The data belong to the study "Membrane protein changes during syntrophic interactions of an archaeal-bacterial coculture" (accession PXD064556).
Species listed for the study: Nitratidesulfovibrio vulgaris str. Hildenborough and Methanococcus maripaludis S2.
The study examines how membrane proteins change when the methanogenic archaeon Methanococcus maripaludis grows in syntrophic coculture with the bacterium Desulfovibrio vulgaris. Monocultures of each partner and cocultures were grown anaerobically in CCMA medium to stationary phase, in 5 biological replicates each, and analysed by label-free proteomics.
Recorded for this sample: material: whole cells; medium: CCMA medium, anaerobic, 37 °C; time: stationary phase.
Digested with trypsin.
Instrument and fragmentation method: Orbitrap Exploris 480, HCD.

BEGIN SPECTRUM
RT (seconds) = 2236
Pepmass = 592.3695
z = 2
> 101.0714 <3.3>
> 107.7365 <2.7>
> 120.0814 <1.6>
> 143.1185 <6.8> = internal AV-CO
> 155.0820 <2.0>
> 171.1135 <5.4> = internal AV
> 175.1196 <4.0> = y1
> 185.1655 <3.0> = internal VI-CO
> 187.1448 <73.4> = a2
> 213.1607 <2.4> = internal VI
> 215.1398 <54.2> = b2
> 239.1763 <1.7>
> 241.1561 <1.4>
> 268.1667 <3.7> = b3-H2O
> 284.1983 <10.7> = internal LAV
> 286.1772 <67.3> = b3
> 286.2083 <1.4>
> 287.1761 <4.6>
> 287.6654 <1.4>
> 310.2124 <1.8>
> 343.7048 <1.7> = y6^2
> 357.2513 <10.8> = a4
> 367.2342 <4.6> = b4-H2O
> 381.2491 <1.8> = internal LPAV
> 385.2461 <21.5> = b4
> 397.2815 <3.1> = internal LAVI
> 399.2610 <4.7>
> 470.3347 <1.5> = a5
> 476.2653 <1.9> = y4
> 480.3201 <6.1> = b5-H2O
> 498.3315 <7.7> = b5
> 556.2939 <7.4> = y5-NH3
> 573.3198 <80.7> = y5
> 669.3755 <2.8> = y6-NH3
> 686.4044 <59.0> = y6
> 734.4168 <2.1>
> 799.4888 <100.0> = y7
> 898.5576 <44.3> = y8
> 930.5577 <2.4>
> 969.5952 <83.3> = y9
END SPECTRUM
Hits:
  TLAVILPAVMR, probability 99%
Chemical formula: C54H98N14O13S | Calculated monoisotopic mass: 1182.7159 Da | Share of listed intensity explained: 96% | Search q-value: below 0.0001 | From protein: Alcohol dehydrogenase, iron-containing (DVU_2201, Q729Z6) | Residues: 282-292